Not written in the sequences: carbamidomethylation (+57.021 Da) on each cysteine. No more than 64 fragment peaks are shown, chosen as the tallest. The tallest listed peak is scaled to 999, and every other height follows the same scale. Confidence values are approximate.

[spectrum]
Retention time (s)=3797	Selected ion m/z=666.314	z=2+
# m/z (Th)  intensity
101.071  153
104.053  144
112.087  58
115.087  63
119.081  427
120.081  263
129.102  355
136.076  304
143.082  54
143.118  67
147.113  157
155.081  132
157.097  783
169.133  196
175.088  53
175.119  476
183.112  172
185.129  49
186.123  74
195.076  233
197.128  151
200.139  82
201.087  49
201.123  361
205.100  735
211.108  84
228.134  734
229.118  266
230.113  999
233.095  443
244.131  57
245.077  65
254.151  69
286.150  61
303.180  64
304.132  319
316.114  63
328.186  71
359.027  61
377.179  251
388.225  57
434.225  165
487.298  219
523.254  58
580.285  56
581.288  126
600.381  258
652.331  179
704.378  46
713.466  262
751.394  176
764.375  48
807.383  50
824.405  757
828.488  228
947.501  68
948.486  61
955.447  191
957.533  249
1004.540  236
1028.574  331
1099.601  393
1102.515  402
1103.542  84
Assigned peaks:
101.071,Imm-Q
104.053,Imm-M
112.087,Imm-R-NH3
120.081,Imm-F
136.076,Imm-Y
175.119,y1
230.113,b2
286.150,y2-NH3
303.180,y2
377.179,b3
523.254,y4
580.285,y5
807.383,y7-NH3
824.405,y7
955.447,y8
1102.515,y9
Peptide call: TQFMPFGYGQR - confident, 99%
Mods: none
Calculated mass: 1330.6128 Da
Intensity explained: 31%
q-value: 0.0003

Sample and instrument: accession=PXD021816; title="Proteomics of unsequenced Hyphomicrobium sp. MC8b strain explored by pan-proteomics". The biological material was derived from Hyphomicrobium sp. MC8b. Conditions of this sample: strain: MC8b; material: cells; medium: mineral minimal medium; time: exponential phase; genome: PRJEB40967. The protease used was trypsin. Acquisition instrument: Q Exactive HF.